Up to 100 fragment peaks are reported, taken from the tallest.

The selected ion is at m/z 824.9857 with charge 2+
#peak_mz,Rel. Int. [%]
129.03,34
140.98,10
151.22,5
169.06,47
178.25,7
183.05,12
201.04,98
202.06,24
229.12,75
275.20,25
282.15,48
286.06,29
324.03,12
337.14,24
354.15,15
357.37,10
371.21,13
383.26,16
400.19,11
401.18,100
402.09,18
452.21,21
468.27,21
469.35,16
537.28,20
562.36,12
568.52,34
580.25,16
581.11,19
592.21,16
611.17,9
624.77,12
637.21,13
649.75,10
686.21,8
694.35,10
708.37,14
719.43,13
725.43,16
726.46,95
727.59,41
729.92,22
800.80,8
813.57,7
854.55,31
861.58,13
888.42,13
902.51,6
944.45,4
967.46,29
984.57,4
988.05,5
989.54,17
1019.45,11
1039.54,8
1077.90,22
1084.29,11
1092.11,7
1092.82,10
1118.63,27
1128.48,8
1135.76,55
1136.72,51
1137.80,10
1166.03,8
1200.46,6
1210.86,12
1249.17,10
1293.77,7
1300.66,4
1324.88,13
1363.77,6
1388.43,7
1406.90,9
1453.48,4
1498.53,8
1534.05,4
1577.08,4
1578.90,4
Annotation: 129.03 (y1-18); 201.04 (a2); 229.12 (b2); 275.20 (y2); 286.06 (b3); 383.26 (b4-18); 401.18 (b4); 402.09 (b4 isotope); 568.52 (y10^2); 611.17 (b6); 708.37 (y6-18); 726.46 (y6); 727.59 (y6 isotope); 854.55 (y7); 1118.63 (y10-17); 1135.76 (y10); 1363.77 (y12); 1534.05 (y14)
Best hit: DLGDLPALKPILQQK [0.99]
Intensity explained: 46%; Backbone bonds with an ion: 9 of 14; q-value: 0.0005; Protein match: Integrin alpha-4 isoform X1 (itga4, A0AC58GHP5); Position in protein: 581-595; Taxon: Danio rerio; Observed mass: 1647.957 Da

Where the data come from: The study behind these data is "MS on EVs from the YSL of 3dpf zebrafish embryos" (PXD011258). Sample source (organism): Danio rerio. The sample was digested using trypsin. The mass spectrometer used was LTQ Orbitrap, with HCD as the fragmentation method. The fragment scans are low resolution (about ±0.5 m/z).